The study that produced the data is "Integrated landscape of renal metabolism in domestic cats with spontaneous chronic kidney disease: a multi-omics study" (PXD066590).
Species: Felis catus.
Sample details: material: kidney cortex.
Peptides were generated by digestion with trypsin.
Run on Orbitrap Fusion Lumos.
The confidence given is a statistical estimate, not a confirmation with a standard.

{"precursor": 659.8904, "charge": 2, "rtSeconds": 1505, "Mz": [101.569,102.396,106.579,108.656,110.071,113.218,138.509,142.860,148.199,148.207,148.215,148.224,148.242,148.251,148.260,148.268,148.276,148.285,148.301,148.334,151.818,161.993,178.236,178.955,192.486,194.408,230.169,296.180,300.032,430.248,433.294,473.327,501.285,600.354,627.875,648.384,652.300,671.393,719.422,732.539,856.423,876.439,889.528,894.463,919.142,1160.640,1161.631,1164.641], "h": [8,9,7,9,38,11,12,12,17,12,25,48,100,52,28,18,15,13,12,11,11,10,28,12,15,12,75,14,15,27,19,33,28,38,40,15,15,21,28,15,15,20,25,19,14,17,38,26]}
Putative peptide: [TMT6plex]-AEAVASQGK[TMT6plex]
Conf.: firm
Next best: nothing close
Modified residues: a TMT 6/10/11-plex tag on the N-terminus and a TMT 6/10/11-plex tag on K9 | Formula: C51[13C]8H101N13[15N]2O18 | Calculated mass: 1317.7658 Da | Error: +0.3 ppm | Bond coverage: 5 of 8 | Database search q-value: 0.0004 | Protein: Ribosome receptor lysine/proline rich domain-containing protein (RRBP1, A0ABI7VW53) | Order not fixed by the main ion series: A1-E2, S6-Q7, G8-K9
Ions assigned:
cleaved tag: 230.169
b2: 430.248
y2: 433.294
b3: 501.285
b4: 600.354
y4: 648.384
b5: 671.393
y5: 719.422
y7: 889.528